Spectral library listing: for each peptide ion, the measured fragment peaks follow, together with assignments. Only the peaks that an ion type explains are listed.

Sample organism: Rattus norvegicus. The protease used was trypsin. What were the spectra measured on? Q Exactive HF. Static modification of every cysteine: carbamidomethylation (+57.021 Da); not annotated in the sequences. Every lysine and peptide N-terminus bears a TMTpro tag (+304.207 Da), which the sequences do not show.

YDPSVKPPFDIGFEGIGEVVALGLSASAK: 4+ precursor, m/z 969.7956
120.081 / 2.4 (imm F)
171.113 / 1.7 (internal-IG)
187.071 / 2.3 (internal-EG)
286.139 / 1.9 (internal-DIG)
305.214 / 1.7 (tag ion)
357.177 / 2.8 (internal-EGIG)
451.320 / 17.1 (y1)
457.208 / 1.9 (internal-PPFD)
468.277 / 2.1 (b1)
522.357 / 13.2 (y2)
583.304 / 12.1 (b2)
609.389 / 20.7 (y3)
627.313 / 1.6 (internal-PPFDIG)
680.426 / 14.8 (y4)
716.462 / 2.8 (internal-PSVK)
749.448 / 1.8 (y5-H2O)
767.458 / 17.8 (y5)
866.457 / 5.3 (b5)
880.542 / 5.3 (y6)
919.554 / 1.5 (y7-H2O)
937.564 / 14.7 (y7)
1050.648 / 3.1 (y8)
1121.686 / 2.4 (y9)
1270.767 / 1.6 (a6)
1298.760 / 100.0 (b6)
1395.813 / 2.2 (b7)
1639.934 / 7.3 (b9)
1754.959 / 18.1 (b10)
1868.044 / 26.3 (b11)
1925.065 / 16.9 (b12)
2044.140 / 2.1 (a13)
2072.134 / 15.8 (b13)
2201.177 / 23.0 (b14)
2240.188 / 2.7 (b15-H2O)
2258.200 / 46.1 (b15)
2343.291 / 4.1 (a16)
2353.275 / 1.8 (b16-H2O)
2371.281 / 20.3 (b16)
2428.305 / 8.7 (b17)
2529.350 / 2.2 (a18)
2539.333 / 3.7 (b18-H2O)
2557.347 / 27.0 (b18)
2638.400 / 2.5 (b19-H2O)
2656.415 / 11.3 (b19)
2755.486 / 4.2 (b20)
2826.521 / 3.3 (b21)
Reliability: high, 99%

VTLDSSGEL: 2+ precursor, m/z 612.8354
117.066 / 2.7 (internal-SG-CO)
145.061 / 9.7 (internal-SG)
157.061 / 8.3 (internal-SS-H2O)
159.076 / 13.9 (internal-GE-CO)
175.071 / 3.2 (internal-SS)
185.056 / 2.9 (internal-DS-H2O)
187.071 / 35.9 (internal-GE)
197.128 / 11.5 (internal-TL-H2O)
203.066 / 2.6 (internal-DS)
215.139 / 3.1 (internal-TL)
229.118 / 8.3 (internal-LD)
243.134 / 32.2 (y2-H2O)
256.093 / 2.8 (internal-SGE-H2O)
274.103 / 9.1 (internal-SGE)
300.155 / 4.0 (y3-H2O)
305.214 / 7.3 (tag ion)
330.166 / 11.4 (internal-TLD)
376.288 / 10.4 (a1)
404.283 / 55.6 (b1)
487.320 / 17.8 (b2-H2O)
505.330 / 64.7 (b2)
590.419 / 6.1 (a3)
600.404 / 19.9 (b3-H2O)
618.414 / 49.9 (b3)
733.441 / 100.0 (b4)
792.478 / 5.9 (a5)
802.462 / 18.2 (b5-H2O)
820.473 / 29.2 (b5)
879.509 / 8.6 (a6)
889.494 / 12.1 (b6-H2O)
907.505 / 17.3 (b6)
936.531 / 2.5 (a7)
946.516 / 13.8 (b7-H2O)
964.526 / 25.8 (b7)
1065.574 / 4.1 (a8)
1093.569 / 8.2 (b8)
Reliability: high, 99%

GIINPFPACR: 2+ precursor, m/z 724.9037
120.081 / 5.6 (imm F)
175.119 / 7.8 (y1)
305.215 / 3.1 (tag ion)
318.123 / 3.2 (y2-NH3)
329.128 / 2.1 (internal-PAC)
362.236 / 6.6 (b1)
447.325 / 4.5 (a2)
475.320 / 11.2 (b2)
486.213 / 13.0 (y4-NH3)
503.240 / 7.5 (y4)
588.404 / 8.6 (b3)
702.447 / 20.8 (b4)
730.335 / 4.7 (y6-NH3)
747.361 / 14.8 (y6)
799.499 / 2.0 (b5)
844.377 / 6.2 (y7-NH3)
861.403 / 9.5 (y7)
918.572 / 4.1 (a6)
946.568 / 7.8 (b6)
974.488 / 8.6 (y8)
1087.574 / 3.4 (y9)
1448.801 / 100.0 (prec)
Reliability: high, 99%

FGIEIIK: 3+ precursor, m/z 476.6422
120.081 / 4.8 (imm F)
215.139 / 4.0 (internal-IE-CO)
243.134 / 1.5 (internal-IE)
305.214 / 6.1 (tag ion)
424.288 / 2.5 (a1)
451.320 / 79.4 (y1)
452.283 / 10.9 (b1)
509.304 / 45.9 (b2)
564.404 / 48.7 (y2)
594.393 / 14.7 (a3)
622.389 / 42.0 (b3)
677.488 / 8.6 (y3)
723.436 / 11.1 (a4)
751.431 / 100.0 (b4)
788.520 / 1.4 (y4-H2O)
806.531 / 1.7 (y4)
836.521 / 3.7 (a5)
864.515 / 14.7 (b5)
Reliability: high, 99%